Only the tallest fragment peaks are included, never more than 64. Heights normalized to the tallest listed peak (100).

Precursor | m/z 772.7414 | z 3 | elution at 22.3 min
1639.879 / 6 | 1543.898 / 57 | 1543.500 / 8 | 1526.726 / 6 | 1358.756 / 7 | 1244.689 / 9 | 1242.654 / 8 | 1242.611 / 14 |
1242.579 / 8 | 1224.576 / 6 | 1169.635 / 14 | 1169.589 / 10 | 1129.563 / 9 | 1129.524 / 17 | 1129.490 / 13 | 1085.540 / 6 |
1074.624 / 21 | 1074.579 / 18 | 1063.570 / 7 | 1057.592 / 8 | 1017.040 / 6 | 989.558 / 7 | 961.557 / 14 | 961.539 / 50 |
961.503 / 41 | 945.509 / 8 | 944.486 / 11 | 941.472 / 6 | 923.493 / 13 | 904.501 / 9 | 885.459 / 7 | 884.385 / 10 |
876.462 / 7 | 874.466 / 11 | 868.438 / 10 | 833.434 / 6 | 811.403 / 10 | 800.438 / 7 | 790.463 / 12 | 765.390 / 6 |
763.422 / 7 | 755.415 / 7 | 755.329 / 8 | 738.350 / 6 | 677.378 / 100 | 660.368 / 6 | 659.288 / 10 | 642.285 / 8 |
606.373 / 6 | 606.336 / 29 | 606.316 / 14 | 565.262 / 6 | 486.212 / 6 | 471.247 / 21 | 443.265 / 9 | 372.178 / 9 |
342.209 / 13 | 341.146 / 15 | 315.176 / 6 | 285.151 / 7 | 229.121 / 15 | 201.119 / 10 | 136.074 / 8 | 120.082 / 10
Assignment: VELEPDQFNGLIGNIAGNFIR
Confidence: near certain, 99%
Formula: C104H162N28O32; Calculated mass: 2315.1910 Da; Error: +4.9 ppm; Explained intensity: 48%; Cleavages seen: 13 of 20; Neutral mass: 2315.202 Da; Order taken from the database: V1-E2, P5-Q7, G17-R21
Peak identities: y5+ 606.336; y6+ 677.378; y7+ 790.463; y8+ 904.501; y9+ 961.539; y10+ 1074.624; y12+ 1244.689; y13+ 1358.756; y17++ 923.493; b2+ 229.121; b3+ 342.209; b4+ 471.247; b7+ 811.403; b10+ 1129.524; b11+ 1242.611; b14+ 1526.726; y9-NH3+ 944.486; y10-NH3+ 1057.592; b11-H2O+ 1224.576; int PDQ 341.146; int ELE 372.178; imm. F 120.082

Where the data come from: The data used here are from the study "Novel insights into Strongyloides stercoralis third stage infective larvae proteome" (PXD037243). Sampled organism(s): Strongyloides stercoralis. Digestion enzyme: trypsin. Analysis was carried out on TripleTOF 5600.